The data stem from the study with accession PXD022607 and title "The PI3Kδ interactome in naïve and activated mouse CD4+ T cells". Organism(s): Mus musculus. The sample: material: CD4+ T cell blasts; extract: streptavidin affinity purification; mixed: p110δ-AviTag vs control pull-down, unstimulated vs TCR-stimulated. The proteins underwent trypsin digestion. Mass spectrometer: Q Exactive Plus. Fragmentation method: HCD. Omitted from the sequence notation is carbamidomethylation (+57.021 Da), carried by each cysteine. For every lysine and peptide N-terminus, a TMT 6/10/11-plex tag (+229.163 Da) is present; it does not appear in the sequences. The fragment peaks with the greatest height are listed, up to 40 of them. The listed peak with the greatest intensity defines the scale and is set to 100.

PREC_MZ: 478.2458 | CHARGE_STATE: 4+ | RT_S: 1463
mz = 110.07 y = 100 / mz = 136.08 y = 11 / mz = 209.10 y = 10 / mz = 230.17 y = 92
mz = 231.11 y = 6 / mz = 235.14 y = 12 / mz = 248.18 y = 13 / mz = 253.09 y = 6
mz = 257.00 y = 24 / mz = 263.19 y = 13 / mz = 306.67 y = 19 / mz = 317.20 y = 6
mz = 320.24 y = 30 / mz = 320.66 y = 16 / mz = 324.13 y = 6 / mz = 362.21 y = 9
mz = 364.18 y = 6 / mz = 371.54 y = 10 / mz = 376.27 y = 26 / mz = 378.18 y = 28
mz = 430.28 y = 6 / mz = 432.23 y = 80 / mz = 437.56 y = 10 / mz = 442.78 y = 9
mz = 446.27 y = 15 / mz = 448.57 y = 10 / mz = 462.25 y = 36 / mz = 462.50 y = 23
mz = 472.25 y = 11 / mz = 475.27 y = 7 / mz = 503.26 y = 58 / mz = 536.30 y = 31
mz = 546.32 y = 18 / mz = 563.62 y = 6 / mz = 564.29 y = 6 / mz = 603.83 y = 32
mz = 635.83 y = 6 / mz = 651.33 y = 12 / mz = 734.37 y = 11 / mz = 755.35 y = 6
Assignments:
- y1 +K, 376.27
- y2 +C, 536.30
- y3 +D, 651.33
- y6++ +DKM[Oxidation], 635.83
- b1 +S, 317.20
- b2 +D, 432.23
- b3 +A, 503.26
- b4++ +H, 320.66
- b5 +D, 755.35
- b5++, 378.18
- b6+++ +K, 371.54
- y4-CH4SO, 734.37
- y6-CH4SO++, 603.83
- a3, 475.27
- precursor-CH4SO++++, 462.25
- internal AH, 209.10
- internal HD, 253.09
- internal DAH, 324.13
- H immonium, 110.07
- tag ion, 230.17
- precursor-CH4SO++++ M+1, 462.50
Candidates: {"SDAHDKM[Oxidation]DCK": 0.99}
PTMs: oxidation on M7
Matched intensity: 72%
Backbone bonds with an ion: 9 of 9
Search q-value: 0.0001
Source protein: DNA polymerase delta catalytic subunit (Pold1, P52431)
Position in protein: 816-825
Protein's organism: Mus musculus
Measured neutral mass: 1908.954 Da
Residues whose order the peaks leave open: none